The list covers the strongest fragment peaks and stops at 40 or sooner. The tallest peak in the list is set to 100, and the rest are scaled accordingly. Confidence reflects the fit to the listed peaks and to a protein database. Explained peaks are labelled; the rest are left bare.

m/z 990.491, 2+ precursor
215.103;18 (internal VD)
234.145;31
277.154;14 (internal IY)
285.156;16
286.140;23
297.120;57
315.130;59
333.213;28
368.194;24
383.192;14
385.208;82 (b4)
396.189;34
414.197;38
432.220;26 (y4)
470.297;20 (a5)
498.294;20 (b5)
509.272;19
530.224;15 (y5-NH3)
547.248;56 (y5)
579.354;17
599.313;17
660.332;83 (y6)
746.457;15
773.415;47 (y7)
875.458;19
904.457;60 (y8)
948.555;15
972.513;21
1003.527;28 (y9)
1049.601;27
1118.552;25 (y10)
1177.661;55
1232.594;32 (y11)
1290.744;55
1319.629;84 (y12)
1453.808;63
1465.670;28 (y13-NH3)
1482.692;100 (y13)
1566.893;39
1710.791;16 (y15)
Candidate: GIVDIYSNDVMIIDNNGK
ID confidence: firm, 99%
Calculated mass: 1978.9670 Da; Explained intensity: 52%; Measured neutral mass: 1978.967 Da; Residues whose order the peaks leave open: G1-V3, N15-K18

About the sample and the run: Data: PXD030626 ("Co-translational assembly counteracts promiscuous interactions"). The sample originates from Saccharomyces cerevisiae. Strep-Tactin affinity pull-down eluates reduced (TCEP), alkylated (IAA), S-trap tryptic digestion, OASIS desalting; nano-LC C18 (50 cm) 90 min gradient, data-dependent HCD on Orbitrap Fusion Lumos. Enzyme used for proteolysis: trypsin. The experiment used Orbitrap Fusion Lumos as its mass spectrometer. Processing: isotope clusters collapsed and converted to charge 1; other peaks left as measured.